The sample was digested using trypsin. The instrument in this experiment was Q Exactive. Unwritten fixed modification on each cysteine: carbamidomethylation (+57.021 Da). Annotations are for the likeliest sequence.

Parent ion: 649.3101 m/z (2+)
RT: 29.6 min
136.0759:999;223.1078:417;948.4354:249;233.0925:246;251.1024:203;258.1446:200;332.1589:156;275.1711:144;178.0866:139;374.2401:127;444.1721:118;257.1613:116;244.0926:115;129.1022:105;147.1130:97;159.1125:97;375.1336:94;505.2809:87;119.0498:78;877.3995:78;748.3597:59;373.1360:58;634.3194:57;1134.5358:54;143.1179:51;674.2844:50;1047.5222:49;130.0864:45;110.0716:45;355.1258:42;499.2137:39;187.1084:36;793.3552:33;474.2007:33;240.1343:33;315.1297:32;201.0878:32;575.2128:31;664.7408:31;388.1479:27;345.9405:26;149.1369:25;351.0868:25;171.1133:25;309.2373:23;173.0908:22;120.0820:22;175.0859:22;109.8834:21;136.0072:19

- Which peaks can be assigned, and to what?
  147.1130 = y1 +K; 275.1711 = y2 +Q; 374.2401 = y3 +V; 505.2809 = y4 +M; 634.3194 = y5 +E; 748.3597 = y6 +N; 877.3995 = y7 +E; 948.4354 = y8 +A; 1047.5222 = y9 +V; 1134.5358 = y10 +S; 251.1024 = b2 +YS; 129.1022 = y1-H2O; 130.0864 = y1-NH3; 257.1613 = y2-H2O; 258.1446 = y2-NH3; 233.0925 = b2-H2O; 332.1589 = b3-H2O; 223.1078 = a2; 143.1179 = VA-CO internal; 159.1125 = SV-CO internal; 171.1133 = VA internal; 173.0908 = AE-CO internal; 187.1084 = SV internal; 201.0878 = AE internal; 244.0926 = EN internal; 315.1297 = AEN internal; 355.1258 = ENE-H2O internal; 373.1360 = ENE internal; 375.1336 = NEM internal; 444.1721 = AENE internal; 474.2007 = NEMV internal; 136.0759 = imm. Y

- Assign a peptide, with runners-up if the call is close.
  1. YSVAENEMVQK: 99%

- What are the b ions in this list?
  b2.